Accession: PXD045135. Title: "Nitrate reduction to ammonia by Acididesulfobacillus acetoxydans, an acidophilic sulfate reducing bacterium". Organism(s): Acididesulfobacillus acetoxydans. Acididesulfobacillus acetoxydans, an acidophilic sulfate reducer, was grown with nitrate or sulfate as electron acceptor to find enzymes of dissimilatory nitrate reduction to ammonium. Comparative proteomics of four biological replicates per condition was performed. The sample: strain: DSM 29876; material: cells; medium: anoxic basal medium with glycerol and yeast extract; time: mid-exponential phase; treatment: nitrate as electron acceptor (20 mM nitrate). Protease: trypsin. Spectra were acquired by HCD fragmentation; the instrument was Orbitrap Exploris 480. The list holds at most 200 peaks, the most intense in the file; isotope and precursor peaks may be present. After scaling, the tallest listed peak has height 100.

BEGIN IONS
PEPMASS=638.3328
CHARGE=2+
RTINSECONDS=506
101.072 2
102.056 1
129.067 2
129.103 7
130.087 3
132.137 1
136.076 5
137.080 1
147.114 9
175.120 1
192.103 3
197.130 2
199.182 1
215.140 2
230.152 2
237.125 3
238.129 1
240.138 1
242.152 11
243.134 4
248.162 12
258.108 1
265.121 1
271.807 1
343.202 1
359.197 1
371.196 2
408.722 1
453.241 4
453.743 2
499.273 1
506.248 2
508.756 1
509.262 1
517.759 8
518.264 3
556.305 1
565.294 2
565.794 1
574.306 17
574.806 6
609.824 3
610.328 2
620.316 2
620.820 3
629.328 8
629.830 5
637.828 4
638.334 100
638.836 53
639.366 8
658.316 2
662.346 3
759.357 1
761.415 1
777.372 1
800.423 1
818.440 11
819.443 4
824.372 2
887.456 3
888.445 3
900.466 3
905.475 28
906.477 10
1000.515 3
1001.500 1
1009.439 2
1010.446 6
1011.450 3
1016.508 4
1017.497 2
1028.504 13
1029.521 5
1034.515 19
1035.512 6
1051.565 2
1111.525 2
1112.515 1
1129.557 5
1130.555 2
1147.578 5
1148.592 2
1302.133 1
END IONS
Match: GALESGVREETK - high
Formula: C52H90N16O21
Monoisotopic mass: 1274.6466 Da
Mass error: +3.4 ppm
Matched intensity: 83%
Species: Acididesulfobacillus acetoxydans
Matched peaks: 101.072 is a2; 102.056 is E immonium; 129.067 is b2; 129.103 is y1-H2O; 130.087 is y1-NH3; 147.114 is y1; 215.140 is int. LE-CO; 230.152 is y2-H2O; 242.152 is b3; 243.134 is int. LE; 248.162 is y2; 343.202 is a4; 359.197 is y3-H2O; 371.196 is b4; 453.241 is y8(2+); 453.743 is y8(2+) iso1; 506.248 is y4; 508.756 is y9-H2O(2+); 509.262 is y9-H2O(2+) iso1; 517.759 is y9(2+); 518.264 is y9(2+) iso1; 565.294 is y10-H2O(2+); 565.794 is y10-H2O(2+) iso1; 574.306 is y10(2+); 574.806 is y10(2+) iso1; 609.824 is y11(2+); 610.328 is y11(2+) iso1; 629.328 is parent-H2O(2+); 629.830 is parent-H2O(2+) iso1; 638.334 is parent(2+); 638.836 is parent(2+) iso1; 662.346 is y5; 761.415 is y6; 800.423 is y7-H2O; 818.440 is y7; 819.443 is y7 iso1; 887.456 is y8-H2O; 888.445 is y8-NH3; 905.475 is y8; 906.477 is y8 iso1; 1000.515 is a10; 1016.508 is y9-H2O; 1017.497 is y9-NH3; 1028.504 is b10; 1034.515 is y9; 1035.512 is y9 iso1; 1129.557 is b11; 1130.555 is b11 iso1